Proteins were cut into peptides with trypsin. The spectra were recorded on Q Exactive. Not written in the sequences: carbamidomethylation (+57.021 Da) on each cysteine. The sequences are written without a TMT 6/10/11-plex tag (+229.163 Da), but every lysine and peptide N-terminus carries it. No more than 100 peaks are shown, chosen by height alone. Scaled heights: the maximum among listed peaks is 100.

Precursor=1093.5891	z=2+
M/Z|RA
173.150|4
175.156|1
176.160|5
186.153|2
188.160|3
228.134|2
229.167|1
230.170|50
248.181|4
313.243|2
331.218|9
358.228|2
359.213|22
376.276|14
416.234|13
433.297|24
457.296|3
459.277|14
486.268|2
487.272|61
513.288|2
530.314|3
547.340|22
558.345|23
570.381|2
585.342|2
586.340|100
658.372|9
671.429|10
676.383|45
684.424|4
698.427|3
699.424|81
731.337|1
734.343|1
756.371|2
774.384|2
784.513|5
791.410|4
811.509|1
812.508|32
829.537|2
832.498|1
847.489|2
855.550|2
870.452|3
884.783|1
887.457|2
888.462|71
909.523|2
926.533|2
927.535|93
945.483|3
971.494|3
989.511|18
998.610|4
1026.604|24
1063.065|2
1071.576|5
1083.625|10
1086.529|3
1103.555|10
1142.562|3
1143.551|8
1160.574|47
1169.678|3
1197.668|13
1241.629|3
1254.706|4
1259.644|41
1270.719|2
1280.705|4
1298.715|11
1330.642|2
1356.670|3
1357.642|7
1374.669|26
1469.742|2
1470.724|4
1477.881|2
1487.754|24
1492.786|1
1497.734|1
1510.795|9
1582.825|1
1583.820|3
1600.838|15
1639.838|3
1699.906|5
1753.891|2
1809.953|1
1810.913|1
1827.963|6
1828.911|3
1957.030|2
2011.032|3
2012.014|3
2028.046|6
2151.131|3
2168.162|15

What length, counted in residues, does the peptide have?
The peptide has 17 residues.

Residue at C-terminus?
The residue is lysine (K).

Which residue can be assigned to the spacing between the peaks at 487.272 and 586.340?
Observed 99.068, residue mass 99.068, matched to valine (V).

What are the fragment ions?
228.13: int(GAV)
230.17: tag ion
331.22: a1
359.21: b1
376.28: y1
416.23: b2
433.30: y2
459.28: a3
487.27: b3
530.31: y3-NH3
547.34: y3
558.35: a4
586.34: b4
658.37: y4-H2O
671.43: a5
676.38: y4
699.42: b5
774.38: y5-NH3
784.51: a6
791.41: y5
812.51: b6
870.45: y6-H2O
888.46: y6
909.52: b7-H2O
927.54: b7
971.49: y7-H2O
989.51: y7
998.61: a8
1026.60: b8
1083.63: b9
1086.53: y8-NH3
1103.56: y8
1142.56: y9-H2O
1143.55: y9-NH3
1160.57: y9
1169.68: a10
1197.67: b10
1241.63: y10-H2O
1259.64: y10
1270.72: a11
1280.71: b11-H2O
1298.72: b11
1356.67: y11-H2O
1357.64: y11-NH3
1374.67: y11
1469.74: y12-H2O
1470.72: y12-NH3
1487.75: y12
1492.79: b13-H2O
1510.80: b13
1582.83: y13-H2O
1583.82: y13-NH3
1600.84: y13
1639.84: b14
1699.91: y14
1753.89: b15
1809.95: y16-H2O
1810.91: b16
1827.96: y16

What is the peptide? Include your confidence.
EGAVIIDVGNTPDENGK
Confidence: 99%

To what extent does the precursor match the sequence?
The deviation from the calculated m/z of 1093.5889 is +0.2 ppm.

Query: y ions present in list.
y1, y2, y3, y4, y5, y6, y7, y8, y9, y10, y11, y12, y13, y14 and y16.

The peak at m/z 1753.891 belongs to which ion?
The ion b15 gives the peak at m/z 1753.891; it corresponds to the first 15 residues (EGAVIIDVGNTPDEN), charge 1+.

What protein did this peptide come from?
Bifunctional protein FolD (folD, Q99V34), residues 222 to 238.